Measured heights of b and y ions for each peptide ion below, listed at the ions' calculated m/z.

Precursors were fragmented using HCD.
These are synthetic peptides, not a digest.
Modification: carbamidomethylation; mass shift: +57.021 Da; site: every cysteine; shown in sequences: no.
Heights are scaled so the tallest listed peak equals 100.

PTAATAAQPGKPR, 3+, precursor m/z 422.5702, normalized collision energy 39
#1 175.1190		14 (y1)
#2 199.1077		8 (b2)
#3 270.1448		14 (b3)
#4 272.1717		22 (y2)
#5 277.6741		15 (y5^2)
#6 341.1819		12 (b4)
#7 400.2667		5 (y3)
#8 442.2296		7 (b5)
#9 457.2881		21 (y4)
#10 513.2667		12 (b6)
#11 554.3409		100 (y5)
#12 682.3995		6 (y6)
#13 753.4366		13 (y7)
#14 824.4737		6 (y8)
#15 925.5214		5 (y9)

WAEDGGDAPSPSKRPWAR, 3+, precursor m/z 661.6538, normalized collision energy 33
#1 175.1190		11 (y1)
#2 246.1561		2 (y2)
#3 258.1237		29 (b2)
#4 387.1663		7 (b3)
#5 499.2881		6 (y8^2)
#6 502.1932		3 (b4)
#7 529.2881		6 (y4)
#8 542.8041		3 (y9^2)
#9 591.3306		39 (y10^2)
#10 616.2361		1 (b6)
#11 626.8491		100 (y11^2)
#12 684.3625		11 (y12^2)
#13 712.8733		15 (y13^2)
#14 741.3840		65 (y14^2)
#15 798.8975		49 (y15^2)
#16 863.4188		72 (y16^2)
#17 869.4026		2 (b16^2)
#18 898.9374		49 (y17^2)
#19 904.9212		1 (b17^2)
#20 1181.6538		1 (y10)

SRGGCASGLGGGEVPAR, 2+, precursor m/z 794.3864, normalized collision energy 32
#1 175.1190		44 (y1)
#2 244.1404		17 (b2)
#3 343.2088		52 (y3)
#4 358.1833		5 (b4)
#5 442.2773		100 (y4)
#6 573.7515		5 (b13^2)
#7 623.2856		4 (b14^2)
#8 676.2831		4 (b7)
#9 685.3628		5 (y7)
#10 742.3842		35 (y8)
#11 846.3887		12 (b9)
#12 855.4683		4 (y9)
#13 912.4897		18 (y10)
#14 999.5218		20 (y11)
#15 1017.4531		4 (b12)
#16 1070.5588		4 (y12)
#17 1146.4956		74 (b13)
#18 1245.5641		40 (b14)
#19 1287.6110		4 (y14)
#20 1344.6324		20 (y15)
#21 1413.6539		14 (b16)

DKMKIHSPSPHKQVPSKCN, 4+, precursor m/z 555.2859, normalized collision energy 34
#1 133.0608		45 (y1)
#2 244.1292		21 (b2)
#3 293.0914		27 (y2)
#4 303.1392		15 (y5^2)
#5 375.1697		9 (b3)
#6 377.2074		16 (b6^2)
#7 420.2169		3 (b11^3)
#8 420.7234		41 (b7^2)
#9 460.2347		10 (y12^3)
#10 462.9152		23 (b12^3)
#11 480.7502		20 (y8^2)
#12 489.2454		6 (y13^3)
#13 503.2646		7 (b4)
#14 505.6014		21 (b13^3)
#15 508.2184		5 (y4)
#16 512.7659		8 (b9^2)
#17 534.9317		13 (y14^3)
#18 538.6242		22 (b14^3)
#19 549.2797		18 (y9^2)
#20 561.2922		3 (b10^2)
#21 572.6264		4 (y15^3)
#22 597.8060		18 (y10^2)
#23 605.2712		100 (y5)
#24 615.3247		12 (y16^3)
#25 629.8217		35 (b11^2)
#26 641.3221		5 (y11^2)
#27 642.6841		8 (b17^3)
#28 659.0049		34 (y17^3)
#29 689.8484		48 (y12^2)
#30 693.8691		10 (b12^2)
#31 704.3396		24 (y6)
#32 733.3644		23 (y13^2)
#33 753.4076		8 (b6)
#34 757.8984		5 (b13^2)
#35 807.4327		7 (b14^2)
#36 832.3982		6 (y7)
#37 840.4396		7 (b7)
#38 858.4359		5 (y15^2)

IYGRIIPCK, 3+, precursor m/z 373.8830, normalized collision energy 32
#1 147.1128		24 (y1)
#2 245.6423		1 (b4^2)
#3 277.1547		2 (b2)
#4 302.1843		5 (b5^2)
#5 307.1435		37 (y2)
#6 404.1962		60 (y3)
#7 422.2471		19 (y7^2)
#8 490.2773		30 (b4)
#9 503.7787		37 (y8^2)
#10 517.2803		3 (y4)
#11 603.3613		100 (b5)
#12 786.4655		1 (y6)
#13 843.4869		3 (y7)

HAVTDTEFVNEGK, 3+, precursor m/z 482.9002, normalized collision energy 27
#1 147.1128		4 (y1)
#2 204.1343		15 (y2)
#3 209.1033		16 (b2)
#4 273.6477		4 (y5^2)
#5 308.1717		15 (b3)
#6 313.1506		2 (b6^2)
#7 333.1768		10 (y3)
#8 347.1819		16 (y6^2)
#9 409.2194		12 (b4)
#10 447.2198		57 (y4)
#11 524.2463		40 (b5)
#12 546.2882		64 (y5)
#13 625.2940		30 (b6)
#14 693.3566		100 (y6)
#15 754.3366		49 (b7)
#16 822.3992		13 (y7)
#17 901.4050		12 (b8)

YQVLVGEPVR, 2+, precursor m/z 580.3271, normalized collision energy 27
#1 175.1190		2 (y1)
#2 274.1874		1 (y2)
#3 292.1292		100 (b2)
#4 328.6899		1 (y6^2)
#5 371.2401		10 (y3)
#6 385.2320		1 (y7^2)
#7 391.1976		43 (b3)
#8 434.7662		1 (y8^2)
#9 498.7955		2 (y9^2)
#10 500.2827		5 (y4)
#11 504.2816		13 (b4)
#12 557.3042		60 (y5)
#13 603.3501		5 (b5)
#14 656.3726		41 (y6)
#15 660.3715		1 (b6)
#16 769.4567		51 (y7)
#17 789.4141		1 (b7)
#18 868.5251		62 (y8)
#19 985.5353		1 (b9)
#20 996.5837		1 (y9)

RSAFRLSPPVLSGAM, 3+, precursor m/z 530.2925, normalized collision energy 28
#1 150.0583		40 (y1)
#2 221.0954		9 (y2)
#3 278.1169		2 (y3)
#4 365.1489		4 (y4)
#5 409.7352		2 (b7^2)
#6 458.2616		1 (b8^2)
#7 478.2330		1 (y5)
#8 506.7880		1 (b9^2)
#9 556.3222		40 (b10^2)
#10 612.8642		30 (b11^2)
#11 656.3802		22 (b12^2)
#12 684.8909		85 (b13^2)
#13 720.4095		100 (b14^2)

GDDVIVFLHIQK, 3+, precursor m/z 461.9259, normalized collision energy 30
#1 147.1128		19 (y1)
#2 173.0557		49 (b2)
#3 263.1608		3 (y4^2)
#4 275.1714		9 (y2)
#5 288.0826		64 (b3)
#6 319.7029		5 (y5^2)
#7 387.1510		9 (b4)
#8 388.2554		14 (y3)
#9 393.2371		24 (y6^2)
#10 442.7713		36 (y7^2)
#11 499.3133		23 (y8^2)
#12 525.3143		36 (y4)
#13 548.8475		5 (y9^2)
#14 606.3610		5 (y10^2)
#15 638.3984		37 (y5)
#16 785.4669		100 (y6)
#17 884.5353		53 (y7)
#18 997.6193		11 (y8)